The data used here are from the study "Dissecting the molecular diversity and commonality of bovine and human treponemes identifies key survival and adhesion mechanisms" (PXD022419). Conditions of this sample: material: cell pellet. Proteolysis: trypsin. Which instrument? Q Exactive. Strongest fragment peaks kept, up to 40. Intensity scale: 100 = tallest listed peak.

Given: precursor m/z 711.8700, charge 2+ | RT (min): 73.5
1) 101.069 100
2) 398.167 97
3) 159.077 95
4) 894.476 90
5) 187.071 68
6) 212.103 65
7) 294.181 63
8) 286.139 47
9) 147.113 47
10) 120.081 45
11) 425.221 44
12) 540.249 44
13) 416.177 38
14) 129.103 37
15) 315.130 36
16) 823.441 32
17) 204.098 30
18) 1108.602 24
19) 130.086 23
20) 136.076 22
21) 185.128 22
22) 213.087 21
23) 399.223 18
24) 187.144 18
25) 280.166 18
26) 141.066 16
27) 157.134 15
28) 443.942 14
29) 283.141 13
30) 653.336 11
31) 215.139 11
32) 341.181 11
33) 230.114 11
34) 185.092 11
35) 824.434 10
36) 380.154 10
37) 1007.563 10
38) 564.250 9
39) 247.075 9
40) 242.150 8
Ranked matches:
1) DAQTIALGLDMFK, almost certain, 99%
Modified residues: none | Elemental formula: C63H103N15O20S | Precursor mass error: +2.1 ppm | Explained intensity: 78% | Measured neutral mass: 1421.725 Da | Order not shown by the fragments: D1-A2, L7-G8
Marked peaks: y(1) (147.113); y(2) (294.181); y(3) (425.221); y(4) (540.249); y(5) (653.336); y(7) (823.441); y(8) (894.476); y(9) (1007.563); y(10) (1108.602); b(2) (187.071); b(3) (315.130); b(4) (416.177); y(1)-18 (129.103); y(1)-17 (130.086); b(4)-18 (398.167); a(2) (159.077); int(IA-28) (157.134); int(IA) (185.128); int(TI-28) (187.144); int(QT-18) (212.103); int(TI) (215.139); int(QT) (230.114); int(ALG) (242.150); int(DM) (247.075); int(GLD) (286.139); int(LGLD) (399.223); immonium F (120.081)